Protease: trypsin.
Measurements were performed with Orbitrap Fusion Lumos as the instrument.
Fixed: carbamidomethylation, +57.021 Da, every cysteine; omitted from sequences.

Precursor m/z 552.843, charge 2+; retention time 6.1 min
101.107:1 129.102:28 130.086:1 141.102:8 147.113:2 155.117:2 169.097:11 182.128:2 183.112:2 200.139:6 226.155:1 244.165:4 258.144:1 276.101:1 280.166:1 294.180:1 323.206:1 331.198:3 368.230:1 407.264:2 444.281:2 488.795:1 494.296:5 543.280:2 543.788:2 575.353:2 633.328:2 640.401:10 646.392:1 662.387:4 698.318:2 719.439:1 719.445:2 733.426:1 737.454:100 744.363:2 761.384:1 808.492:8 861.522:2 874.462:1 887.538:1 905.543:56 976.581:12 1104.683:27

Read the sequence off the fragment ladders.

The precursor ion (m/z 552.843, charge 2+) has a neutral mass of 1103.671 Da.

y series, C-terminal end first, starting from the mass of water plus a proton (19.018):
y1 147.113: +128.095 = K
y2 244.165: +97.052 = P
y3 331.198: +87.033 = S
y4 444.281: +113.083 = L/I
y6 640.401: +196.120 = a gap, perhaps P + V
y7 737.454: +97.053 = P
y8 808.492: +71.038 = A
y9 905.543: +97.051 = P
y10 976.581: +71.038 = A
The gap from the last y ion to the whole peptide (MH+) is 128.10, which corresponds to K

b ladder from the N-terminus, baseline proton = 1.007:
b2 200.139: +199.132 = a gap, perhaps A + K
b4 368.230: +168.091 = a gap, perhaps A + P
b ion 861.522: +493.292 = a stretch that the mass alone does not identify
From the last b ion up to MH+ less water: 225.15 = a gap, perhaps K + P

Putting the steps together: KAPAP<gap 196.120>LSPK. This is not a full sequence. I and L are not distinguished.

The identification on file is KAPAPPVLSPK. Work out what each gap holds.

PV accounts for the 196.120 gap (calc. 196.121).
Its calculated mass is 1103.670 Da, and the precursor gives 1103.671.

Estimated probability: 99%
Fragment matches: y1 (147.113); y2 (244.165); y3 (331.198); y4 (444.281); y6 (640.401); y7 (737.454); y8 (808.492); y9 (905.543); y10 (976.581); y10 2+ (488.795); b2 (200.139); b4 (368.230); b9 (861.522); y1-H2O (129.102); y1-NH3 (130.086); y2-H2O (226.155); y7-H2O (719.445); y9-H2O (887.538); b2-H2O (182.128); b2-NH3 (183.112); b3-NH3 (280.166); a1 (101.107); int(AP-CO) (141.102); int(AP) (169.097); int(PPV) (294.180); int(PPVL) (407.264); int(PPVLS) (494.296); int(PAPPVL) (575.353)